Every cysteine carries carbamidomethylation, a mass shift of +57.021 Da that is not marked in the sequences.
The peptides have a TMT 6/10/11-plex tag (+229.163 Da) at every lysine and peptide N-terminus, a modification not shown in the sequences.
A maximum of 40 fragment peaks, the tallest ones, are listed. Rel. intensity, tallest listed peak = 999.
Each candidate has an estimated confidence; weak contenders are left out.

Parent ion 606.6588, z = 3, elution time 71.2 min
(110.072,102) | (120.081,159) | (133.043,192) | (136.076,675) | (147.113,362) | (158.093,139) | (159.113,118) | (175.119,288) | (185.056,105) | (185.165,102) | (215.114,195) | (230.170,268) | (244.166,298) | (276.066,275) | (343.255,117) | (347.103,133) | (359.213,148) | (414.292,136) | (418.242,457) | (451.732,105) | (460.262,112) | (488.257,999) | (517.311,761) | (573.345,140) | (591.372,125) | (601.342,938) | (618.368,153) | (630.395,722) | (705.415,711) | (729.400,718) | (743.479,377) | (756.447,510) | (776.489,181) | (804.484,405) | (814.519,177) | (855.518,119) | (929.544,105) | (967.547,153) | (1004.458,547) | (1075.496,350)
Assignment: EEIQCDALLVSVGR [high]
Mass error: -0.6 ppm | Intensity explained: 63% | Taxon: Drosophila melanogaster | Precursor neutral mass: 1816.955 Da | Residues the ladder does not order: S11-G13
Assignments: 488.257 (b2); 601.342 (b3); 517.311 (y5); 630.395 (y6); 729.400 (b4); 1004.458 (b6); 418.242 (y4); 743.479 (y7); 1075.496 (b7); 175.119 (y1); 276.066 (int(CD)); 230.170 (tag ion); 215.114 (y2-NH3); 133.043 (immonium C(cam)); 814.519 (y8); 359.213 (b1); 573.345 (a3); 158.093 (y1-NH3); 347.103 (int(CDA)); 460.262 (a2); 929.544 (y9)

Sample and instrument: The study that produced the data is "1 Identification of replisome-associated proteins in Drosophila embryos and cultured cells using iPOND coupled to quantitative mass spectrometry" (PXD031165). The sample under study is from Drosophila melanogaster. Conditions of this sample: extract: iPOND streptavidin pull-down of EdU-labelled nascent chromatin; multiplexed conditions: EdU pulse and thymidine chase replicates. Proteins were proteolysed with trypsin. Precursors were fragmented using HCD.